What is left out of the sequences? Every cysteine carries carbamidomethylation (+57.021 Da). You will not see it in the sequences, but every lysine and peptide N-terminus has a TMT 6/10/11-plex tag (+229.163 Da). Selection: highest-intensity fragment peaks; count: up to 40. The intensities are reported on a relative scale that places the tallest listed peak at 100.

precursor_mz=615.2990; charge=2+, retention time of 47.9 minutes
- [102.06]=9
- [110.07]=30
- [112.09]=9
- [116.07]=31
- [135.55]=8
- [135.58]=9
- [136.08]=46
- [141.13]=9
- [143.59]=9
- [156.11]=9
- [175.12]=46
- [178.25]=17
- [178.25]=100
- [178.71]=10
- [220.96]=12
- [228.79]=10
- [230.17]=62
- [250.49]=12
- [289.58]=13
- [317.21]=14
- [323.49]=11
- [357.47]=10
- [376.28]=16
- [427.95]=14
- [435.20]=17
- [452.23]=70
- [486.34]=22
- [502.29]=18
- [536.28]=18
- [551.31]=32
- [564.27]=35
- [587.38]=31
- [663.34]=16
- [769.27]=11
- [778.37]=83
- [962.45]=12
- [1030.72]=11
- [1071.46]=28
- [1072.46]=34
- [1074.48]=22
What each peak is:
| m/z | ion |
|---|---|
| 112.09 | imm R-NH3 |
| 136.08 | imm Y |
| 175.12 | y1 |
| 230.17 | tag ion |
| 317.21 | b1 |
| 435.20 | y3-NH3 |
| 452.23 | y3 |
| 536.28 | a3 |
| 564.27 | b3 |
| 663.34 | b4 |
| 778.37 | b5 |
Leading candidate: SSCVDYNR (0.95)
Formula: C47[13C]4H81N14[15N]O18S
Matched intensity: 43%
Species: Desulfitobacterium hafniense
Neutral mass: 1228.583 Da
Cleavage: one end was not made by the enzyme

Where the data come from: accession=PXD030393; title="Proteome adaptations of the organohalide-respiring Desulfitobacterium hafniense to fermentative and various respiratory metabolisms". The sample under study is from Desulfitobacterium hafniense DCB-2. Experimental condition: strain: DCB-2; material: cells; extract: OFF-Gel peptide fraction; fraction: 05. Digestion: trypsin. Fragmentation by HCD; spectra measured on Orbitrap Fusion Lumos.